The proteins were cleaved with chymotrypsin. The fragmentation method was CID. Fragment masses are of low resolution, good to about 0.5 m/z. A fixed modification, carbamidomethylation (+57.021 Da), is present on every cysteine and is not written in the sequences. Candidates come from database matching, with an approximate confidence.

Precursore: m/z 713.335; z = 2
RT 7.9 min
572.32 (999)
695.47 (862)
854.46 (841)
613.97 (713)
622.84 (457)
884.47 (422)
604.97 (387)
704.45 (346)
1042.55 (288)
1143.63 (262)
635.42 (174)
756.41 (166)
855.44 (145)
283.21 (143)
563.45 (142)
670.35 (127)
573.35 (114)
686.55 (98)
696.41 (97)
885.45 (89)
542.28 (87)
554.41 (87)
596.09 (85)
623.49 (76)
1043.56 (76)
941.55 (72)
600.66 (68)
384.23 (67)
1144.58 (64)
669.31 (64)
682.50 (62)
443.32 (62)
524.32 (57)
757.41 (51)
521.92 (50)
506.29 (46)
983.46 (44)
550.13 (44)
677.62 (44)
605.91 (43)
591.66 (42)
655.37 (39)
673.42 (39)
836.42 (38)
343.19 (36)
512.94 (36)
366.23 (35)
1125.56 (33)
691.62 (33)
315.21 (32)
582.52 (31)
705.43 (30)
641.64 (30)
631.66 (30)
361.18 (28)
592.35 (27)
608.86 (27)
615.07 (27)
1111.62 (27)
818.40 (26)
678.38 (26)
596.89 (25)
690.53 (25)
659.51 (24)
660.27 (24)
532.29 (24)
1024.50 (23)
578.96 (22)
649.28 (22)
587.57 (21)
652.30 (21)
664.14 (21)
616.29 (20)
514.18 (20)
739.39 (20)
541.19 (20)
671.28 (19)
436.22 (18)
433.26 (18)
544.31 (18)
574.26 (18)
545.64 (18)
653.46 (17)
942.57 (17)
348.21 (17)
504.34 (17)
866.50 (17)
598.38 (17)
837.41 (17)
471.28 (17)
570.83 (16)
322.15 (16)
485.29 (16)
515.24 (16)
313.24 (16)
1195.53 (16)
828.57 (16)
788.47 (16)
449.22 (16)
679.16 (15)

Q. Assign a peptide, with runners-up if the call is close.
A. {"ASRQEPSQGTTTY": 0.99}

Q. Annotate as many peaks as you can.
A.
  572.32 b5
  854.46 y8
  622.84 b12 2+
  884.47 b8
  704.45 parent-H2O 2+
  1042.55 b10
  1143.63 b11
  756.41 b7
  855.44 y8 isotope
  283.21 y2
  563.45 b11-H2O 2+
  670.35 y6
  573.35 b5 isotope
  885.45 b8 isotope
  542.28 y5
  554.41 b5-H2O
  1043.56 b10 isotope
  941.55 b9
  384.23 y3
  1144.58 b11 isotope
  669.31 b6
  443.32 b4
  524.32 y5-H2O
  983.46 y9
  836.42 y8-H2O
  366.23 y3-H2O
  1125.56 b11-H2O
  315.21 b3
  1111.62 y10
  1024.50 b10-H2O
  671.28 y6 isotope
  942.57 b9 isotope
  485.29 y4

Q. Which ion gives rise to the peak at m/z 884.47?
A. mz=884.47; ion=b8; description=the first 8 residues (ASRQEPSQ), charge 1+

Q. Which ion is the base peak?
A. The peak at m/z 572.32 is b5: the first 5 residues (ASRQE), charge 1+.